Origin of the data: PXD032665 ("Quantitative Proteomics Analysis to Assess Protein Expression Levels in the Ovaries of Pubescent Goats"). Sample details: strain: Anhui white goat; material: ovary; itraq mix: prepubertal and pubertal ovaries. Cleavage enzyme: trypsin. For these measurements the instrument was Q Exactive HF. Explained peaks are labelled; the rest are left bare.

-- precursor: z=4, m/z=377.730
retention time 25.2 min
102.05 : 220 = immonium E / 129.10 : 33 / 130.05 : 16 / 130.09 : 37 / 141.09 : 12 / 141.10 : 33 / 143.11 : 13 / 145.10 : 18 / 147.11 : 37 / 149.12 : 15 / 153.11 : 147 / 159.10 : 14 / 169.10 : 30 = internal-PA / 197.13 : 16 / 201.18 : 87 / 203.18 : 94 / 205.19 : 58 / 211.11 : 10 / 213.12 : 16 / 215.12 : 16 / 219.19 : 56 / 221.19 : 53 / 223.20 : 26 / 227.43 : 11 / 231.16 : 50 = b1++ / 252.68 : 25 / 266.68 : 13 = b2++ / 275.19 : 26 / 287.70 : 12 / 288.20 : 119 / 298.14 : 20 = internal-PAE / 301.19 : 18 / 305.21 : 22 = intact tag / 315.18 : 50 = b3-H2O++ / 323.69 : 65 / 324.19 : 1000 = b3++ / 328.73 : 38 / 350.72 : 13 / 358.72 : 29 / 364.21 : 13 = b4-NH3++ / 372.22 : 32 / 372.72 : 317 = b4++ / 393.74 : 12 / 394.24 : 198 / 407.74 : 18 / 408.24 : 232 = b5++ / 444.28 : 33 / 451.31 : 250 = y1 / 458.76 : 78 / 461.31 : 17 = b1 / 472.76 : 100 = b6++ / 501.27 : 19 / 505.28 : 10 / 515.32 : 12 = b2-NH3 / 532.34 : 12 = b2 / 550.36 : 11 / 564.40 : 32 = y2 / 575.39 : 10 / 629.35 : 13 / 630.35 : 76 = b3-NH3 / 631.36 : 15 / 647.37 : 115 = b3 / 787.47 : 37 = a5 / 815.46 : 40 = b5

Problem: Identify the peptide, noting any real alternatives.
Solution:
- (+304.21)-RADPAELK(+304.21)	99%

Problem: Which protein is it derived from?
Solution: EF-hand domain-containing protein (A0A8C2NGL7), residues 11 to 18.

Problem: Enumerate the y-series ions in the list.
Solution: y1 and y2.

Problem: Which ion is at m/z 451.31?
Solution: What appears at m/z 451.31 is y1, namely the last residue (K), charge 1+.

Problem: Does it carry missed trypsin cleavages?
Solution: Yes: after R1 (1 in all).